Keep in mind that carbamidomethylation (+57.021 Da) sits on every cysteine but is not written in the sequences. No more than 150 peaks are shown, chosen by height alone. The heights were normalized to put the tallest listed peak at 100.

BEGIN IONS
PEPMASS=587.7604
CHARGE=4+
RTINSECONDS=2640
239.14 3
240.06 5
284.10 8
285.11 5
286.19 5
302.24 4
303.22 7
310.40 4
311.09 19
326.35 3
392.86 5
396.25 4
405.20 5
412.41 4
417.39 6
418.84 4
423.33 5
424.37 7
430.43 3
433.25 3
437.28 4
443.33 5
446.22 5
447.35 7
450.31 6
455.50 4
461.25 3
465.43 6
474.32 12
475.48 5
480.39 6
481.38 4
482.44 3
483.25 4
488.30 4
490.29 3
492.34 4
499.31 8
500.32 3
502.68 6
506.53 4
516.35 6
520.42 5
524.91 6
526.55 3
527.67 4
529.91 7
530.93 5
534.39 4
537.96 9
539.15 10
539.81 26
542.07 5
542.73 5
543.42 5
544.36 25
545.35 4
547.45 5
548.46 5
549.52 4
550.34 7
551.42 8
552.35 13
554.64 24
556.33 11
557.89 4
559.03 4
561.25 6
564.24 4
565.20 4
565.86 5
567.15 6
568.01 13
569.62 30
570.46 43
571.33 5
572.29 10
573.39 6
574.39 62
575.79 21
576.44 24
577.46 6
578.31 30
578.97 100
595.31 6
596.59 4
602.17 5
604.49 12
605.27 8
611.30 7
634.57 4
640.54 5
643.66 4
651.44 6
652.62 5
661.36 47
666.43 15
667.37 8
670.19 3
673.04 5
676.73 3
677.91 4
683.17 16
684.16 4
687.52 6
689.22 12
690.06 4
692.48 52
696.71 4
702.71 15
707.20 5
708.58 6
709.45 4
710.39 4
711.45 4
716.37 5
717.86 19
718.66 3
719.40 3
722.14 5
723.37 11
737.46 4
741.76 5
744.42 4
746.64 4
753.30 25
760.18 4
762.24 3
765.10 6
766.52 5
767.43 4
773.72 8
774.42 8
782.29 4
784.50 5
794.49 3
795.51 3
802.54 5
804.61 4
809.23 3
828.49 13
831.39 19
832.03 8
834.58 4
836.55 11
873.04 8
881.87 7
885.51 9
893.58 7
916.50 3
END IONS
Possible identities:
  SHGYEHHGFTTEYDTSSQVR[+10.0083] - 0.99
PTMs: a heavy SILAC label on R20; Intensity explained: 12%; Bonds covered: 6 of 19; Protein match: Aminoacyltransferase FemB (femB, P0A0A8); Organism: Staphylococcus aureus; Observed mass: 2347.012 Da
What each peak is: 499.31: y(4)+; 500.32: y(4)+ isotope; 574.39: b(5)+; 689.22: b(18)+++; 692.48: b(12)++; 773.72: b(13)++; 831.39: b(14)++

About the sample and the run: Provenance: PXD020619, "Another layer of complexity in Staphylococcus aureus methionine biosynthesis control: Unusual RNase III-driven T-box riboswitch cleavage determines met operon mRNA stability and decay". Sample origin: Staphylococcus aureus subsp. aureus str. Newman. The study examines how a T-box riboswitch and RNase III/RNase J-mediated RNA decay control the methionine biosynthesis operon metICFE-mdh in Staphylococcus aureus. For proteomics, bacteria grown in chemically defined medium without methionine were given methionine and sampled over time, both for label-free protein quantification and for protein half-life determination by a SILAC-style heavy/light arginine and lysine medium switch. Protease: trypsin. Fragmentation was done with CID. MS2 resolution: low (0.5 m/z tolerance).